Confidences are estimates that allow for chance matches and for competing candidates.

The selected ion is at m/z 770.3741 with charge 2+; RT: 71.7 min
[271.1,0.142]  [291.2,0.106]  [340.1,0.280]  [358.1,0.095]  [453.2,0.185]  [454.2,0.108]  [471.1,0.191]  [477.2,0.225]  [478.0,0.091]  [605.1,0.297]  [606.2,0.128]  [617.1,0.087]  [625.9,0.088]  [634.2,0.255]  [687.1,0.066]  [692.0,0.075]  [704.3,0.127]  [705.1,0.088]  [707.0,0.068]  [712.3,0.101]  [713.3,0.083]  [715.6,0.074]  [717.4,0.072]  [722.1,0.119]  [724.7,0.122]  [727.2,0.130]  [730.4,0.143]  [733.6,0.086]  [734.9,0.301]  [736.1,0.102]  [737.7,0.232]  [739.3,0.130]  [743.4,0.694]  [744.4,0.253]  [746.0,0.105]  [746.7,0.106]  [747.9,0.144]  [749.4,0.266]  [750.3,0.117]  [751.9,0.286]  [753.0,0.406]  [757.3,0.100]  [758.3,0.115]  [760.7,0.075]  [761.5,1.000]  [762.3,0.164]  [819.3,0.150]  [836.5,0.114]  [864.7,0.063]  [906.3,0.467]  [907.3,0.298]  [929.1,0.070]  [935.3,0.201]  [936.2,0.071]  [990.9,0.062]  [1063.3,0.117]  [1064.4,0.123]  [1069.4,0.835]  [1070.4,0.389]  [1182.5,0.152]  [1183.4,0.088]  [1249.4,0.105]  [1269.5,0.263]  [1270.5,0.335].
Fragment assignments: y3 at 291.2; y4 at 477.2; y6 at 605.1; y7 at 704.3; y8 at 819.3; y9 at 906.3; y10 at 1069.4; y11 at 1182.5; y12 at 1269.5; b2 at 271.1; b3 at 358.1; b4 at 471.1; b5 at 634.2; b8 at 935.3; b10 at 1063.3; b11 at 1249.4; y7-17 at 687.1; b3-18 at 340.1; b4-18 at 453.2; b5-17 at 617.1; p-18^2 at 761.5; y4 isotope at 478.0; y9 isotope at 907.3; b8 isotope at 936.2; y10 isotope at 1070.4; y11 isotope at 1183.4
Leading candidate: (+57.02)-VNSLYSDVGAWSGK, probability 80%
Precursor neutral mass: 1538.734 Da

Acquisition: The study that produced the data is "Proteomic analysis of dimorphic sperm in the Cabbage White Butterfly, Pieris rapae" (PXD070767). The sample under study is from Pieris rapae rapae. Sample conditions: health: wild-caught adult male. The sample was digested using trypsin. MS/MS on Orbitrap Fusion Lumos, fragmentation by CID. The fragment scans are low resolution (about ±0.5 m/z).